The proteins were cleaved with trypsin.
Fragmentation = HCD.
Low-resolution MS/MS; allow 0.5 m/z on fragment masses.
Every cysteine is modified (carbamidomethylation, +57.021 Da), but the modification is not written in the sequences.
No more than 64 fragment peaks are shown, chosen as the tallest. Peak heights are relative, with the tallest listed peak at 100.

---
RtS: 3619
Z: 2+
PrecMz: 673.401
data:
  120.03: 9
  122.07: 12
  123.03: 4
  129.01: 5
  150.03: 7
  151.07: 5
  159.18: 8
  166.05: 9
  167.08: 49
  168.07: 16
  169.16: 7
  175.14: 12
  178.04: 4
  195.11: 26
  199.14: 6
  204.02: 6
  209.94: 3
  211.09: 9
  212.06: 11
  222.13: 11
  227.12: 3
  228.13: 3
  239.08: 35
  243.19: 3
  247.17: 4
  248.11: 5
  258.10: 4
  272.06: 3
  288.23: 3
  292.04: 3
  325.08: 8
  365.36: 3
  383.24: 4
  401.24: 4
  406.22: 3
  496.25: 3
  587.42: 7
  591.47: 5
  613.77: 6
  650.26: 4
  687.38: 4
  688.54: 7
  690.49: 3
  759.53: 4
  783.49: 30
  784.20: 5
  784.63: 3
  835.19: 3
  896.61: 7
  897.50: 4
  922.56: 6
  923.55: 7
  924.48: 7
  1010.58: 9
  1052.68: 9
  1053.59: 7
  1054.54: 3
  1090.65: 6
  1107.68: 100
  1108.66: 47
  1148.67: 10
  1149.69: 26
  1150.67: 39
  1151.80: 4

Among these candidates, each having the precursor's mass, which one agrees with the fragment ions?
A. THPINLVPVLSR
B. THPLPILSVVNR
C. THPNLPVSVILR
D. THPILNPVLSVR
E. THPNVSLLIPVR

C. Ion matches (b and y): 6 for A, 7 for B, 10 for C, 6 for D and 5 for E.

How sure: confident, 99%
Fragment ions:
175.14 → y1+
211.09 → a2+
239.08 → b2+
288.23 → y2+
401.24 → y3+
587.42 → y5+
759.53 → b7+
783.49 → y7+
896.61 → y8+
897.50 → y8+ M+1
1010.58 → y9+
1090.65 → y10-NH3+
1107.68 → y10+
1108.66 → y10+ M+1